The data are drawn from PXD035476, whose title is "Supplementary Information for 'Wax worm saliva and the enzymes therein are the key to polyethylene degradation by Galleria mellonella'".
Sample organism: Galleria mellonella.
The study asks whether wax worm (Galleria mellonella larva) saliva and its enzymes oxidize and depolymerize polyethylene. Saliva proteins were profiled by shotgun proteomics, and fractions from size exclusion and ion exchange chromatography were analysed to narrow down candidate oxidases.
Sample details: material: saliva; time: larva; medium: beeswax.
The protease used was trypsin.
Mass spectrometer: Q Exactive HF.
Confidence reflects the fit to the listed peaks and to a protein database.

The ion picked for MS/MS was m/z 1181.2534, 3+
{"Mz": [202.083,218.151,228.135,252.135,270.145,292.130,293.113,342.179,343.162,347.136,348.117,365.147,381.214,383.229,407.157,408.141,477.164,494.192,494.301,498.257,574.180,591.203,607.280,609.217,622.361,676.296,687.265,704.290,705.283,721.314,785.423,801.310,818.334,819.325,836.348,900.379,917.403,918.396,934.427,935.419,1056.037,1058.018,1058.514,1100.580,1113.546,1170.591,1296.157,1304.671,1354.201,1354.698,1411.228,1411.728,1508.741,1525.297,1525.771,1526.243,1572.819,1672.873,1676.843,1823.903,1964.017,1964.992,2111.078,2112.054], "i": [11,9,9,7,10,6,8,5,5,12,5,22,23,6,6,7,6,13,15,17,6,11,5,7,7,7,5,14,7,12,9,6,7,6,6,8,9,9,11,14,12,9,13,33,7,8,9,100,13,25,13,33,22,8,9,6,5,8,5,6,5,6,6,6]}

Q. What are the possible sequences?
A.
  NSYENLNVPTALDFYQTSLRDPAFYQLYAK (99%)

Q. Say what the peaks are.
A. 1304.67 -> y22^2, 1100.58 -> y9, 1411.73 -> y24^2 iso1, 1354.70 -> y11-17, 381.21 -> y3, 365.15 -> b3, 498.26 -> internal-PTALD, 494.30 -> y4, 704.29 -> b6-17, 1411.23 -> y24^2, 494.19 -> b4, 1354.20 -> y23^2, 721.31 -> b6, 1056.04 -> y17^2, 347.14 -> b3-18, 202.08 -> b2, 934.43 -> b8, 591.20 -> b5-17, 270.15 -> internal-PTA, 1296.16 -> y22-17^2, 917.40 -> b8-17, 228.14 -> internal-NL, 218.15 -> y2, 785.42 -> y6, 293.11 -> internal-YE, 1672.87 -> y14, 252.14 -> internal-PTA-18, 818.33 -> b7-17, 1113.55 -> y18^2, 622.36 -> y5, 407.16 -> internal-YEN, 477.16 -> b4-17, 383.23 -> internal-PTAL, 292.13 -> internal-YQ, 2111.08 -> y17, 342.18 -> internal-NLN, 1964.02 -> y16, 348.12 -> b3-17

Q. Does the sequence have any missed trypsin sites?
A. It contains 1, located after R20.

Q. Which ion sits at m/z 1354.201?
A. That peak, m/z 1354.201, is y23^2: the last 23 residues (VPTALDFYQTSLRDPAFYQLYAK), charge 2+.

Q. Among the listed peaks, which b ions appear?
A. b2, b3, b4, b6 and b8.